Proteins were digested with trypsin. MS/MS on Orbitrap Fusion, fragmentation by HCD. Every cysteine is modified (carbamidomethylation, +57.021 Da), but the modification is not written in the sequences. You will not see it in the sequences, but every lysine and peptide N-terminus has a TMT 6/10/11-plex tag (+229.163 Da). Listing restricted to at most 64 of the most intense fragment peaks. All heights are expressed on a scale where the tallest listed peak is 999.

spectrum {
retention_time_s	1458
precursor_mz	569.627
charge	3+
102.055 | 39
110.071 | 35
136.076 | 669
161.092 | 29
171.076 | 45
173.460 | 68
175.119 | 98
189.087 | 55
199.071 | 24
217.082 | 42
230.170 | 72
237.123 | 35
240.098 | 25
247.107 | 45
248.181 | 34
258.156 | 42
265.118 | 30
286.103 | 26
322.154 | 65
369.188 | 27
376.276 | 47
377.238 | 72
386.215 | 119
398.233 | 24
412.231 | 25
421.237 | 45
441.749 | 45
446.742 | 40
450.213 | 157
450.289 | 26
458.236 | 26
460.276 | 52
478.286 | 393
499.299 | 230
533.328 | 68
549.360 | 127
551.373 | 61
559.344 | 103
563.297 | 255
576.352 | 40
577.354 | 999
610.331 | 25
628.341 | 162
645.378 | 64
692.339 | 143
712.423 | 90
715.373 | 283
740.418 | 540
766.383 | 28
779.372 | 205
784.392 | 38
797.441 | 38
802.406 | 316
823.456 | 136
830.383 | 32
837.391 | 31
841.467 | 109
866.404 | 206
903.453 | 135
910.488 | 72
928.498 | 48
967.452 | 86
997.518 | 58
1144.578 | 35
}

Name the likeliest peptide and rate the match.
FTVYTSSELQM(ox)R
Confidence in the match: near certain, 99%

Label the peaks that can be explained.
175.119,y(1)
322.154,y(2)
450.213,y(3)
563.297,y(4)
692.339,y(5)
779.372,y(6)
866.404,y(7)
967.452,y(8)
377.238,b(1)
478.286,b(2)
577.354,b(3)
740.418,b(4)
841.467,b(5)
928.498,b(6)
1144.578,b(8)
258.156,y(2)-CH4SO
386.215,y(3)-CH4SO
499.299,y(4)-CH4SO
628.341,y(5)-CH4SO
715.373,y(6)-CH4SO
802.406,y(7)-CH4SO
903.453,y(8)-CH4SO
460.276,b(2)-H2O
559.344,b(3)-H2O
823.456,b(5)-H2O
910.488,b(6)-H2O
997.518,b(7)-H2O
450.289,a(2)
549.360,a(3)
712.423,a(4)
161.092,int(TS-CO)
171.076,int(TS-H2O)
189.087,int(TS)
199.071,int(SE-H2O)
217.082,int(SE)
237.123,int(YT-CO)
247.107,int(YT-H2O)
265.118,int(YT)
102.055,imm(E)
136.076,imm(Y)
230.170,whole tag

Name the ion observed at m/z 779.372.
The identity of the m/z 779.372 peak is y(6): the last 6 residues (SELQMR), charge 1+.

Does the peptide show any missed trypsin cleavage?
Zero.

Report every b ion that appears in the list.
b1, b2, b3, b4, b5, b6 and b8.

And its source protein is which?
Sperm acrosome membrane-associated protein 1 (SPACA1, Q9HBV2), residues 197 to 208.